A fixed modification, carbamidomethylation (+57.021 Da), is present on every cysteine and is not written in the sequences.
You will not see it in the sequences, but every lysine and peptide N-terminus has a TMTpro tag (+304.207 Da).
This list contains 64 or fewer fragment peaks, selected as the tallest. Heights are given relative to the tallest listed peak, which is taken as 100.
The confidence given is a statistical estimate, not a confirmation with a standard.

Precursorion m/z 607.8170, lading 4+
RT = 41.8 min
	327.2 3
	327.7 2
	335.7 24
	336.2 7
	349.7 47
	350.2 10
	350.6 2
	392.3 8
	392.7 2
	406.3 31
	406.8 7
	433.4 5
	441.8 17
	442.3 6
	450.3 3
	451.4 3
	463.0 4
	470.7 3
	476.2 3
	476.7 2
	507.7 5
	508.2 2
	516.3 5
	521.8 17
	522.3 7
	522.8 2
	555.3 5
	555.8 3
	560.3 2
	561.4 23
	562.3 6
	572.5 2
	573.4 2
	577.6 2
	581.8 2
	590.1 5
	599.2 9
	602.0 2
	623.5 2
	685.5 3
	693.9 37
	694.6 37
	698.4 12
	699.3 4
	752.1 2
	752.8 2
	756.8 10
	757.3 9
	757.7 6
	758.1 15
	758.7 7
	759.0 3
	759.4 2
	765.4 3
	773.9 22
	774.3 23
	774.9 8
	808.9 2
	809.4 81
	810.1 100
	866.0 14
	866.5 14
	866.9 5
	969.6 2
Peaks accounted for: 602.0: y7^2+, 774.3: y10^2+, 809.4: y11^2+, 866.0: y12^2+, 433.4: b1, 561.4: b2, 698.4: b3, 349.7: b3^2+, 406.3: b4^2+, 441.8: b5^2+, 521.8: b6^2+ or y6^2+, 693.9: y9^2+ or b9^2+, 562.3: b2 isotope, 699.3: b3 isotope
Best candidate: QQHIACPSCGTYNKR
Estimated confidence: confident
Molecular formula: C90[13C]14H168N28[15N]4O30S2 | Precursor mass error: -0.3 ppm | Share of listed intensity explained: 45% | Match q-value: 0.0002 | Protein: 50S ribosomal protein L32 (rpmF, A0ABY3WIK4) | Residues: 38-52

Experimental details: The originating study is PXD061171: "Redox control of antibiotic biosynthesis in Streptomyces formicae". Sample organism: Streptomyces formicae. Cleavage enzyme: trypsin. For these measurements the instrument was Orbitrap Eclipse and fragmentation was done by CID. Fragment m/z values are accurate only to about 0.5.